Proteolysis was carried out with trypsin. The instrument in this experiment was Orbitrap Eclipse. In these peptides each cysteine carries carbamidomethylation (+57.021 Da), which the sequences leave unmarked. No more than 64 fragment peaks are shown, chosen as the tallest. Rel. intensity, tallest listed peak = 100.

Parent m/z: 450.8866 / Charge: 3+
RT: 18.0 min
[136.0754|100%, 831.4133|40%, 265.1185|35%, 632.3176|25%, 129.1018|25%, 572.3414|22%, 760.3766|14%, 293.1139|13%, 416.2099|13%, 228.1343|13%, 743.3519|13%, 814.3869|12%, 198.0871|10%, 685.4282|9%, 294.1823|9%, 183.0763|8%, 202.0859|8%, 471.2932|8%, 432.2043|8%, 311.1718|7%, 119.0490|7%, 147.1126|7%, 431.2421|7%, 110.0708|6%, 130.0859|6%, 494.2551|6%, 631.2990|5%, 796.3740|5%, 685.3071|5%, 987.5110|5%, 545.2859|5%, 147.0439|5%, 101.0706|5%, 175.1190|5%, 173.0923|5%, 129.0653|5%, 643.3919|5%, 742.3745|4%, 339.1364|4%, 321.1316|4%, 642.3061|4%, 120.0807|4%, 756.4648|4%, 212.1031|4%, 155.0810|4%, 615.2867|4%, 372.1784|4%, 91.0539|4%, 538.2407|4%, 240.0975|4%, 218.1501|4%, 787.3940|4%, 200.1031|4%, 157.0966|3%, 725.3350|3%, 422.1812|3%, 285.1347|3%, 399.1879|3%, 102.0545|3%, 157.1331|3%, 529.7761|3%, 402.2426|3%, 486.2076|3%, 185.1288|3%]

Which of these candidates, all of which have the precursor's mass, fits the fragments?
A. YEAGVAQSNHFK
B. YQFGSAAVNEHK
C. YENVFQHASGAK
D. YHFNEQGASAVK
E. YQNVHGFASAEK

A; YEAGVAQSNHFK. Matched b and y fragment ions: 12 for A, 2 for B, 4 for C, 1 for D and 3 for E.

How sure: confident
Peaks accounted for:
- immonium Q, 101.0706
- immonium E, 102.0545
- immonium H, 110.0708
- immonium F, 120.0807
- int(AG), 129.0653
- y1-H2O, 129.1018
- y1-NH3, 130.0859
- immonium Y, 136.0754
- y1, 147.1126
- int(GV), 157.0966
- int(AQ), 200.1031
- int(AGV), 228.1343
- a2, 265.1185
- int(HF), 285.1347
- b2, 293.1139
- y2, 294.1823
- y6-NH3^2+, 372.1784
- y7^2+, 416.2099
- y3, 431.2421
- int(SNHF), 486.2076
- y9^2+, 494.2551
- y10^2+, 529.7761
- y4, 545.2859
- y5-NH3, 615.2867
- y5, 632.3176
- y6-NH3, 743.3519
- y6, 760.3766
- y7-NH3, 814.3869
- y7, 831.4133
- y9, 987.5110